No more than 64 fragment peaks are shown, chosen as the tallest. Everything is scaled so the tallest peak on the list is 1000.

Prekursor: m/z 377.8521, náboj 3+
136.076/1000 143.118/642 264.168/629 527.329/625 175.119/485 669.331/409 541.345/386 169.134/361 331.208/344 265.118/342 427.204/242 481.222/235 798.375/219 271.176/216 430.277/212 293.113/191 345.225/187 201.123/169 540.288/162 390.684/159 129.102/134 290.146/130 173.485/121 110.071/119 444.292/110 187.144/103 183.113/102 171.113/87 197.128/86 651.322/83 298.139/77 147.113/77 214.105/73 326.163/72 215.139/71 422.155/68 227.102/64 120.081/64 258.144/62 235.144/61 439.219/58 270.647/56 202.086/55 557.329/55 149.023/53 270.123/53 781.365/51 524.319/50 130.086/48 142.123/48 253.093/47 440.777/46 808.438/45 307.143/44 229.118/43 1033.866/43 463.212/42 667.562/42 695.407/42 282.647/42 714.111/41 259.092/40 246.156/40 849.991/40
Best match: AVYEELHDR [99%]
Modifications: none; Chemical formula: C49H74N14O17; Theoretical neutral mass: 1130.5356 Da; Matched intensity: 48%; Bonds covered: 7 of 8; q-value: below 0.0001; Source protein: H(+)-transporting two-sector ATPase (CHLRE_10g461050v5, A8I164); Residues: 599-607; Residues whose order the peaks leave open: A1-V2
Ion assignments: 110.07 [imm(H)], 136.08 [imm(Y)], 143.12 [a2], 171.11 [b2], 175.12 [y1], 214.11 [y3++], 253.09 [internal HD], 259.09 [internal EE], 265.12 [internal YE-CO], 270.65 [y4++], 290.15 [y2], 293.11 [internal YE], 326.16 [y5-H2O++], 390.68 [y6-H2O++], 422.16 [internal YEE], 427.20 [y3], 481.22 [y7++], 540.29 [y4], 651.32 [y5-H2O], 669.33 [y5], 798.38 [y6]

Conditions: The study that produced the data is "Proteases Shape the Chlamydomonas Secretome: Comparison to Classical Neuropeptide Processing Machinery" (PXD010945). Sample from Chlamydomonas reinhardtii. Recorded for this sample: material: soluble secretome of mating gametes; extract: SDS-PAGE gel slice, tryptic digest. Cleavage enzyme: trypsin. Spectra were acquired on Orbitrap Fusion.